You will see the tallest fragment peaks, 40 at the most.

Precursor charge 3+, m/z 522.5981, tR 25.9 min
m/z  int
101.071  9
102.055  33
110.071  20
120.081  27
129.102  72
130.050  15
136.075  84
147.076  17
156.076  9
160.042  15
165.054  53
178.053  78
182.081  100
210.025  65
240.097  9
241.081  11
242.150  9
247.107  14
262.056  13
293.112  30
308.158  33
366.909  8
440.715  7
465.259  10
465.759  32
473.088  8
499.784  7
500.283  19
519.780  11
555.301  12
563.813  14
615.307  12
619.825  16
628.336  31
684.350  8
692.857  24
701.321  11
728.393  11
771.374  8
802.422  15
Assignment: GGKKEN[+0.9840]LKAAQEEY (confidence 98%)
Molecular formula: C67H108N18O25 | Error: -0.5 ppm | Matched intensity: 44% | Cleavages seen: 7 of 13 | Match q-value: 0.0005 | Precursor neutral mass: 1564.772 Da
Peaks accounted for:
y(1): 182.08
imm(Y): 136.08
b(6) 2+: 308.16
imm(E): 102.06
b(12) 2+: 628.34
y(2)-H2O: 293.11
b(13) 2+: 692.86
b(5): 500.28
b(12)-NH3 2+: 619.83
b(11) 2+: 563.81
b(11)-NH3 2+: 555.30
b(6): 615.31
b(7): 728.39
imm(Q): 101.07
b(10) 2+: 499.78

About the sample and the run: Source organism: Homo sapiens. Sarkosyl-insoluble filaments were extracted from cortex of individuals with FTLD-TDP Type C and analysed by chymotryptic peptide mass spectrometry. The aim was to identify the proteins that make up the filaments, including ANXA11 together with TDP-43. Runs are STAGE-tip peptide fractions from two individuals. Enzyme: chymotrypsin. Acquired on Q Exactive Plus with HCD.